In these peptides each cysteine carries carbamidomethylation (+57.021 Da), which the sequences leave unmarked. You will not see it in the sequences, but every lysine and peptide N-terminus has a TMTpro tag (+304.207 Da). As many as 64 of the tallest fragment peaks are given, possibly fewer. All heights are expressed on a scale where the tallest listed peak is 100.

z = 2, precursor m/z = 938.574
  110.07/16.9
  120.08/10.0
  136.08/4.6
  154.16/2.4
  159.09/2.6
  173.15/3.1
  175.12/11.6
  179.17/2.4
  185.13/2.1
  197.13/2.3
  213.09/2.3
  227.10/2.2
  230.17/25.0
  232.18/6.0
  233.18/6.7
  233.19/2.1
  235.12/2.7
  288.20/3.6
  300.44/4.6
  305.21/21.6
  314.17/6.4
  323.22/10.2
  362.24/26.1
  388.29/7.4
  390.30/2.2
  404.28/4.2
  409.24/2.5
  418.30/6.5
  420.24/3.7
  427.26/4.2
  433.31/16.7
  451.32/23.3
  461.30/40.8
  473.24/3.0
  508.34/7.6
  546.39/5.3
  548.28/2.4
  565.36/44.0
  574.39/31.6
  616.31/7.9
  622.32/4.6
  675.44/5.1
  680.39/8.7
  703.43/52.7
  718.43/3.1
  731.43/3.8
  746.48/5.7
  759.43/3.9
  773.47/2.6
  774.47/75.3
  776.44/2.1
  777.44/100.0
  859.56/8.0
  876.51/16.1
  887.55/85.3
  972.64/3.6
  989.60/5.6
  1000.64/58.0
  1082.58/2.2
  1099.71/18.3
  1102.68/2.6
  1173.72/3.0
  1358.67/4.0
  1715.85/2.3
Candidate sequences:
#1 GVIEALLVPDGGK - almost certain
Mods: only the fixed ones | Monoisotopic mass: 1875.1326 Da | Species: Homo sapiens | Observed mass: 1875.133 Da
Annotation:
  110.07/16.9 (none)
  120.08/10.0 (none)
  136.08/4.6 (none)
  154.16/2.4 (none)
  159.09/2.6 (none)
  173.15/3.1 (none)
  175.12/11.6 (none)
  179.17/2.4 (none)
  185.13/2.1 (internal-AL)
  197.13/2.3 (internal-VP)
  213.09/2.3 (internal-PD)
  227.10/2.2 (none)
  230.17/25.0 (none)
  232.18/6.0 (none)
  233.18/6.7 (none)
  233.19/2.1 (none)
  235.12/2.7 (none)
  288.20/3.6 (none)
  300.44/4.6 (none)
  305.21/21.6 (cleaved tag)
  314.17/6.4 (internal-IEA)
  323.22/10.2 (none)
  362.24/26.1 (b(1))
  388.29/7.4 (none)
  390.30/2.2 (none)
  404.28/4.2 (none)
  409.24/2.5 (none)
  418.30/6.5 (none)
  420.24/3.7 (none)
  427.26/4.2 (internal-IEAL)
  433.31/16.7 (a(2))
  451.32/23.3 (y(1))
  461.30/40.8 (b(2))
  473.24/3.0 (none)
  508.34/7.6 (y(2))
  546.39/5.3 (a(3))
  548.28/2.4 (none)
  565.36/44.0 (y(3))
  574.39/31.6 (b(3))
  616.31/7.9 (none)
  622.32/4.6 (none)
  675.44/5.1 (a(4))
  680.39/8.7 (y(4))
  703.43/52.7 (b(4))
  718.43/3.1 (none)
  731.43/3.8 (none)
  746.48/5.7 (a(5))
  759.43/3.9 (y(5)-H2O)
  773.47/2.6 (none)
  774.47/75.3 (b(5))
  776.44/2.1 (none)
  777.44/100.0 (y(5))
  859.56/8.0 (a(6))
  876.51/16.1 (y(6))
  887.55/85.3 (b(6))
  972.64/3.6 (a(7))
  989.60/5.6 (y(7))
  1000.64/58.0 (b(7))
  1082.58/2.2 (none)
  1099.71/18.3 (b(8))
  1102.68/2.6 (y(8))
  1173.72/3.0 (y(9))
  1358.67/4.0 (none)
  1715.85/2.3 (none)

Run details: This one is from Homo sapiens. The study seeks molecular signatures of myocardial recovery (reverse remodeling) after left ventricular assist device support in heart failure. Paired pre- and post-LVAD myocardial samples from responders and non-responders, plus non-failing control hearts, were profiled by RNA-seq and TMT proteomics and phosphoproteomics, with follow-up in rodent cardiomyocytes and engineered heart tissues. Enzymatic digestion was performed using trypsin. Instrument = Q Exactive HF-X. These are deconvoluted peaks, so an ion of higher charge, the precursor included, can appear at its 1+ m/z.